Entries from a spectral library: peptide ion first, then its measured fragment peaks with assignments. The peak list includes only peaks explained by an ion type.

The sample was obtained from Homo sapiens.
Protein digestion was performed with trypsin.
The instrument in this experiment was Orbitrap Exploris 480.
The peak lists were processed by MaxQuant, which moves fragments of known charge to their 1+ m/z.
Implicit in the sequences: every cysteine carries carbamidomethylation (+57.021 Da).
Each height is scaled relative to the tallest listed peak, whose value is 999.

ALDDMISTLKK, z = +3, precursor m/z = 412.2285
129.103 <362> y1-H2O; 130.087 <63> y1-NH3; 147.113 <152> y1; 157.134 <999> a2; 185.129 <222> b2; 201.125 <27> internal-IS;
203.067 <93> internal-DD-CO; 217.137 <61> internal-MI-CO; 219.081 <58> internal-DM-CO; 229.120 <60> internal-LD; 231.062 <200> internal-DD; 242.187 <54> internal-LK;
245.134 <28> internal-MI; 247.076 <54> internal-DM; 275.209 <128> y2; 288.690 <26> y5++; 344.147 <92> internal-LDD; 345.232 <28> y6++;
362.103 <242> internal-DDM; 388.294 <60> y3; 415.182 <46> b4; 447.191 <31> internal-DMIS; 459.264 <32> y8-H2O++; 475.188 <54> internal-LDDM;
489.342 <116> y4; 546.225 <32> b5; 558.369 <34> y5-H2O; 576.374 <815> y5; 689.458 <534> y6; 820.500 <383> y7;
935.527 <275> y8; 1050.554 <713> y9; 1163.637 <158> y10
Certainty: 99%